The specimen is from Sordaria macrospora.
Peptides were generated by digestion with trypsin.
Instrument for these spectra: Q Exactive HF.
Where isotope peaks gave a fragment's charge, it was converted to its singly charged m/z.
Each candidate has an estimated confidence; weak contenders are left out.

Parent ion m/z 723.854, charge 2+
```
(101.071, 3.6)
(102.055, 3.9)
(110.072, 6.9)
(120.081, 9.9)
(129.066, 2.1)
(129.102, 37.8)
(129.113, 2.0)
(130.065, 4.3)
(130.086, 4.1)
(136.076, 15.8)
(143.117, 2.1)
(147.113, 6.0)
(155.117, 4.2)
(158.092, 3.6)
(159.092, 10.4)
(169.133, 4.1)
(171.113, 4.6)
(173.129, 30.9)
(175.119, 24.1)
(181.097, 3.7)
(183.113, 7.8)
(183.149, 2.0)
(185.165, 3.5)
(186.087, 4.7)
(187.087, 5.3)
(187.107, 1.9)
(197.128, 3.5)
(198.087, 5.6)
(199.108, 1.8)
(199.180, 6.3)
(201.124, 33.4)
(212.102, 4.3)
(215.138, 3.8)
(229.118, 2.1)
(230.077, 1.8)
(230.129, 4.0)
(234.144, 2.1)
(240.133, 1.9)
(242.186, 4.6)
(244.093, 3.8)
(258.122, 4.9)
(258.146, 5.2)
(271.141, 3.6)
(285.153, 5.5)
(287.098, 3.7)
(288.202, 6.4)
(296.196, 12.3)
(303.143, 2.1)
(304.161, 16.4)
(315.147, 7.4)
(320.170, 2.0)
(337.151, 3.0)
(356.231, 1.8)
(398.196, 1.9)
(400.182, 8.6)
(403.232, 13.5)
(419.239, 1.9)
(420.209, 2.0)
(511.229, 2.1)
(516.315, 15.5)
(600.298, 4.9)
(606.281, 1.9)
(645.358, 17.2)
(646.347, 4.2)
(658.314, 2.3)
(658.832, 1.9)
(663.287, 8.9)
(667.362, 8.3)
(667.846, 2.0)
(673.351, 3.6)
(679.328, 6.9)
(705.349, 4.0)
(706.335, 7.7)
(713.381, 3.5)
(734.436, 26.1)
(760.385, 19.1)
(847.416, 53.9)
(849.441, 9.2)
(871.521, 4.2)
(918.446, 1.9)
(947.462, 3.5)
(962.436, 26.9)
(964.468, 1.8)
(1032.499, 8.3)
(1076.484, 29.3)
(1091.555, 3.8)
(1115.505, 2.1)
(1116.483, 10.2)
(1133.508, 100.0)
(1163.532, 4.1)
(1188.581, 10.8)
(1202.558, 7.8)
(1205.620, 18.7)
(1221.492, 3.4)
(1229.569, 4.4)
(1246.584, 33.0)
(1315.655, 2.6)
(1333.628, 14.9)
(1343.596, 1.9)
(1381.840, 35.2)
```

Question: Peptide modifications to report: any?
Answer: None to report.

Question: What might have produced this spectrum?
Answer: {"LSLGNDSDELVER": "99%"}

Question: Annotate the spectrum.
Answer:
- 102.055: Imm-E
- 129.113: Imm-R
- 143.117: internal-LG-CO
- 158.092: y1-NH3
- 171.113: internal-LG
- 173.129: a2
- 175.119: y1
- 183.113: b2-H2O
- 201.124: b2
- 229.118: internal-VE
- 230.077: internal-ND
- 240.133: internal-SLG-H2O
- 258.146: internal-SLG
- 287.098: internal-GND
- 296.196: b3-H2O
- 304.161: y2
- 400.182: internal-LGND
- 403.232: y3
- 516.315: y4
- 600.298: b6
- 645.358: y5
- 658.314: y12-H2O^2
- 760.385: y6
- 847.416: y7
- 962.436: y8
- 1076.484: y9
- 1115.505: y10-H2O
- 1116.483: y10-NH3
- 1133.508: y10
- 1229.569: y11-NH3
- 1246.584: y11
- 1333.628: y12

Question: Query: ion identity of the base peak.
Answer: Ion y10 is the peak at m/z 1133.508: the last 10 residues (GNDSDELVER), charge 1+.